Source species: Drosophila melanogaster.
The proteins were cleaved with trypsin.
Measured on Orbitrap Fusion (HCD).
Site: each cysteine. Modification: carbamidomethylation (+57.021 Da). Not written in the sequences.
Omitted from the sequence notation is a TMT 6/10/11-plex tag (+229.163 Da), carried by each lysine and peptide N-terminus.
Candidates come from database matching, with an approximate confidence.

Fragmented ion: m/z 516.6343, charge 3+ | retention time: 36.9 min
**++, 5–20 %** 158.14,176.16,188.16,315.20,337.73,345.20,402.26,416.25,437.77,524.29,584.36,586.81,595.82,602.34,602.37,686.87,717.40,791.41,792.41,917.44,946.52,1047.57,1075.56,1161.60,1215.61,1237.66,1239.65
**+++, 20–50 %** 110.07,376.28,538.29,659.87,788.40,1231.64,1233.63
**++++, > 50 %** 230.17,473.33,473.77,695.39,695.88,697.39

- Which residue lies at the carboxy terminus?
  K, that is, lysine.

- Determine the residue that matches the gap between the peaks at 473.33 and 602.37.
  The match is glutamate (E): gap 129.04, residue mass 129.04.

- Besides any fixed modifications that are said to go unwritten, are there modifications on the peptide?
  No.

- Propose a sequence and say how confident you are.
  DKEDEPK, probability 99%

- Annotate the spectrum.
  b4++ = 473.77, tag ion = 230.17, y2 = 473.33, y1 = 376.28, b5++ = 538.29, b4 = 946.52, b1 = 345.20, y3-H2O = 584.36, y3 = 602.37, b5 = 1075.56, y4 = 717.40, b3++ = 416.25, b6++ = 586.81, a5 = 1047.57

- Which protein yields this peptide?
  SUMO-activating enzyme subunit (Uba2, Q7KJV6), residues 580 to 586.

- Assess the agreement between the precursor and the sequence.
  Error in ppm: 0.0 (calculated m/z 516.6343).